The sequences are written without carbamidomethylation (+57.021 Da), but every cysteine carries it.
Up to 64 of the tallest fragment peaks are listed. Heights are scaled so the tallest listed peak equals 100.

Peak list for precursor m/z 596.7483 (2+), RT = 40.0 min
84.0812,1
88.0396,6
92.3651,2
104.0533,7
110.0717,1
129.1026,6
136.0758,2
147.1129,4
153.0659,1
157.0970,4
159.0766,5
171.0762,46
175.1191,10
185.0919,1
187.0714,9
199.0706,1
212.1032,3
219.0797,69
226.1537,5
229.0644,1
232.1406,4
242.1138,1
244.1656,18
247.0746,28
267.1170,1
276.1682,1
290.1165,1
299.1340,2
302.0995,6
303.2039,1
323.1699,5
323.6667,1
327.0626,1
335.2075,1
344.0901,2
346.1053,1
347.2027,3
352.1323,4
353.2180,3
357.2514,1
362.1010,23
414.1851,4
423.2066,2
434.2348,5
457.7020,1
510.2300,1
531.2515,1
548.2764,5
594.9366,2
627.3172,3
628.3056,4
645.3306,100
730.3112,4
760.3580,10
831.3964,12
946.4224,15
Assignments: y1+ 175.1191 | y2+ 276.1682 | y3+ 347.2027 | y4+ 434.2348 | y5+ 548.2764 | y6+ 645.3306 | y6++ 323.1699 | y7+ 760.3580 | y8+ 831.3964 | y9+ 946.4224 | b2+ 247.0746 | b3+ 362.1010 | y5-NH3+ 531.2515 | y6-H2O+ 627.3172 | y6-NH3+ 628.3056 | b2-H2O+ 229.0644 | b3-H2O+ 344.0901 | a1+ 88.0396 | a2+ 219.0797 | internal-SA 159.0766 | internal-DA 187.0714 | internal-PN 212.1032 | internal-PNS 299.1340 | internal-DAD 302.0995 | imm. M 104.0533
Leading candidate: DMDADPNSATR
Match confidence: high
Calculated monoisotopic mass: 1191.4826 Da; Error: -0.5 ppm; Neutral mass: 1191.482 Da

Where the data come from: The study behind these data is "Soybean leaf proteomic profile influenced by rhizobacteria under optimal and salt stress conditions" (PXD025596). The sample was sourced from Glycine max. Recorded for this sample: material: leaf; setting: growth chamber, vermiculite; time: 28 days after planting. Protease for the digest: trypsin. Instrument for these spectra: Q Exactive HF.